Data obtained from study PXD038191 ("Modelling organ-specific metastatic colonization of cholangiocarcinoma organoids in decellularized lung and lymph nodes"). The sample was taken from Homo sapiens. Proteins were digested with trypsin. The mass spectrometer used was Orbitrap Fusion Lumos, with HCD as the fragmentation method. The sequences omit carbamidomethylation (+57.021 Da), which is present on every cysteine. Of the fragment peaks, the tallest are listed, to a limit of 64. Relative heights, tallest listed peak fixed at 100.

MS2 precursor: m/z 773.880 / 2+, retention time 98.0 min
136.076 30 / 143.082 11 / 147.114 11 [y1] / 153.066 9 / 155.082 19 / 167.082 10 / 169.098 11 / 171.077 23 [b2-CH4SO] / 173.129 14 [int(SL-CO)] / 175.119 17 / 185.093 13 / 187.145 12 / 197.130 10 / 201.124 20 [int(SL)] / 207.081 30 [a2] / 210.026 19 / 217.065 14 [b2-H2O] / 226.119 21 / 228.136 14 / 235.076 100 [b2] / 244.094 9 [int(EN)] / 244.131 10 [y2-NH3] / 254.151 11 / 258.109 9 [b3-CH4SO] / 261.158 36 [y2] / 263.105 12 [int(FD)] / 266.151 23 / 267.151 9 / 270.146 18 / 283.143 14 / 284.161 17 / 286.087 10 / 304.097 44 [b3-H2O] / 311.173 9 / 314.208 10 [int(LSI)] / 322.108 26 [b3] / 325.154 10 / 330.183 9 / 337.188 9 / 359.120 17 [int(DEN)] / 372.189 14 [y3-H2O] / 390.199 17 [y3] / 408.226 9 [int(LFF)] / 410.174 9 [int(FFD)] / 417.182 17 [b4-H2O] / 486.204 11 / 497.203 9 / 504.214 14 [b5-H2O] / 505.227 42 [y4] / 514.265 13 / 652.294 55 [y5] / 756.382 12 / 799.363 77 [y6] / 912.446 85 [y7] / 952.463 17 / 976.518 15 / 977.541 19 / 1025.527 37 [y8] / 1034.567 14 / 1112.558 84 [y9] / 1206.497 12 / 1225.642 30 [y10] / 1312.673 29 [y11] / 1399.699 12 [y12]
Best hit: M(ox)SSLSILFFDENK 99%
Mods: oxidation on M1
Elemental formula: C69H107N15O23S
Cleavages seen: 12 of 12
Taxon: Homo sapiens
Precursor neutral mass: 1545.745 Da
Stretches of unproven order: none